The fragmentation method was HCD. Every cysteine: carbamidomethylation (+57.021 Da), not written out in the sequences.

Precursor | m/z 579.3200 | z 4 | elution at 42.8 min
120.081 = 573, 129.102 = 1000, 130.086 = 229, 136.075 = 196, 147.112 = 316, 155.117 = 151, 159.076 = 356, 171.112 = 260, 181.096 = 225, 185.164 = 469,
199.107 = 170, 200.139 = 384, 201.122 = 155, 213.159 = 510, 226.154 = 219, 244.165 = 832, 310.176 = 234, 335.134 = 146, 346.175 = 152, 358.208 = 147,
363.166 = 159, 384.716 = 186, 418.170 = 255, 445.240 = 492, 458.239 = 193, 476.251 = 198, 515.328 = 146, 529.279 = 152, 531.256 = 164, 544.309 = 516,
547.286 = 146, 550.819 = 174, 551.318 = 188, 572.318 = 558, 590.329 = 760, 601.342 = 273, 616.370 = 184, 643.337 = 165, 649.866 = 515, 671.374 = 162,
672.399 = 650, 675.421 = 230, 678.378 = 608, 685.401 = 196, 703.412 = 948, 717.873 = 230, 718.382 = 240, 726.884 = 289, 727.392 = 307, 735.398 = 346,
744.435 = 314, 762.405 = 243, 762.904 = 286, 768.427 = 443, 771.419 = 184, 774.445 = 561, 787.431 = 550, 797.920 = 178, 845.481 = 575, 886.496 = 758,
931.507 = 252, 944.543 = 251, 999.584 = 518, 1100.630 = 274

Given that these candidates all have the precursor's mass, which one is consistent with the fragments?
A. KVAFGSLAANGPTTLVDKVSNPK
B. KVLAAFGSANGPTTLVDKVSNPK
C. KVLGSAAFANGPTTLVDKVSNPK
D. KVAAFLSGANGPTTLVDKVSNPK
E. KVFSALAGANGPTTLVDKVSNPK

A, that is, KVAFGSLAANGPTTLVDKVSNPK. The matched b and y ions number 19 for A, 17 for B, 17 for C, 17 for D and 17 for E.

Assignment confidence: secure
Peak assignments: [(147.112, "y(1)+"), (244.165, "y(2)+"), (358.208, "y(3)+"), (445.240, "y(4)+"), (544.309, "y(5)+"), (672.399, "y(6)+"), (787.431, "y(7)+"), (886.496, "y(8)+"), (999.584, "y(9)+"), (1100.630, "y(10)+"), (550.819, "y(10)++"), (601.342, "y(11)++"), (649.866, "y(12)++"), (678.378, "y(13)++"), (735.398, "y(14)++"), (590.329, "b(6)+"), (703.412, "b(7)+"), (774.445, "b(8)+"), (845.481, "b(9)+"), (129.102, "y(1)-H2O+"), (130.086, "y(1)-NH3+"), (226.154, "y(2)-H2O+"), (726.884, "y(14)-NH3++"), (762.405, "y(15)-NH3++"), (797.920, "y(16)-NH3++"), (572.318, "b(6)-H2O+"), (685.401, "b(7)-H2O+"), (675.421, "a(7)+"), (171.112, "int(VA)"), (181.096, "int(PT-H2O)"), (185.164, "int(LV-CO)"), (199.107, "int(PT)"), (201.122, "int(SL)"), (213.159, "int(LV)"), (363.166, "int(AFGS)"), (120.081, "F immonium"), (551.318, "y(10)++ M+1"), (727.392, "y(14)-NH3++ M+1"), (762.904, "y(15)-NH3++ M+1")]